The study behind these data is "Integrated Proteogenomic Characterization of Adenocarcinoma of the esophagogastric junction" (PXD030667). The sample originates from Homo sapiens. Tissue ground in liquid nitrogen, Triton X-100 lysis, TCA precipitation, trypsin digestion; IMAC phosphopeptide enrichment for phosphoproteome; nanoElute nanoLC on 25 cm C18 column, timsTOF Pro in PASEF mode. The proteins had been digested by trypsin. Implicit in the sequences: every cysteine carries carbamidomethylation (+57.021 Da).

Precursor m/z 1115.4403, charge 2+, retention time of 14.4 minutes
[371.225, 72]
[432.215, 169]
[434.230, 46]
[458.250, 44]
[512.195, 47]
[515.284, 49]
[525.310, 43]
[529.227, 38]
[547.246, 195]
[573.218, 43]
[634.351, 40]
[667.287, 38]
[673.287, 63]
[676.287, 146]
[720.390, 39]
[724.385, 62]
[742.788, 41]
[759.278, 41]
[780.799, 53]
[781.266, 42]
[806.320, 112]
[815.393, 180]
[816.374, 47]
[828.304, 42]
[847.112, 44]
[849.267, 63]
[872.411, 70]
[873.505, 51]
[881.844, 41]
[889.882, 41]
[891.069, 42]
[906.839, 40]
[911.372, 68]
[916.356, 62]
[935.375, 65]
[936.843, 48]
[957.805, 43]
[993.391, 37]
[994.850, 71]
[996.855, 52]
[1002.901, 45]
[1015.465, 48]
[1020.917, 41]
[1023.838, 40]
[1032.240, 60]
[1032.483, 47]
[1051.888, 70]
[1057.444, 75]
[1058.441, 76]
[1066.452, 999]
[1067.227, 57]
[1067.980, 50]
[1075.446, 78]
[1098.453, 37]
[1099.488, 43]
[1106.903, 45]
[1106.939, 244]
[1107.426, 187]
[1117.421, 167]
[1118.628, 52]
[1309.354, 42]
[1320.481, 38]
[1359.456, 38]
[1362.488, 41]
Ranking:
1. KLESGGGGEGGEGT[Phospho]EEEDGAER | 90%
PTMs: phosphorylation on T14; Elemental formula: C83H133N26O44P; Theoretical neutral mass: 2228.8707 Da; Mass error: -2.1 ppm; Explained intensity: 46%; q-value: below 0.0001; From protein: Protein arginine N-methyltransferase 6 (PRMT6, Q96LA8); Residues: 8-29; Precursor neutral mass: 2228.866 Da
Matched peaks:
* 432.215 = y4
* 547.246 = y5
* 676.287 = y6
* 994.850 = y20(2+)
* 371.225 = b3
* 515.284 = b5
* 815.393 = b9
* 872.411 = b10
* 529.227 = y5-18
* 916.356 = y8-18
* 780.799 = y16-98(2+)
* 1098.453 = b13-17
* 1066.452 = p-98(2+)
* 1106.939 = p-17(2+)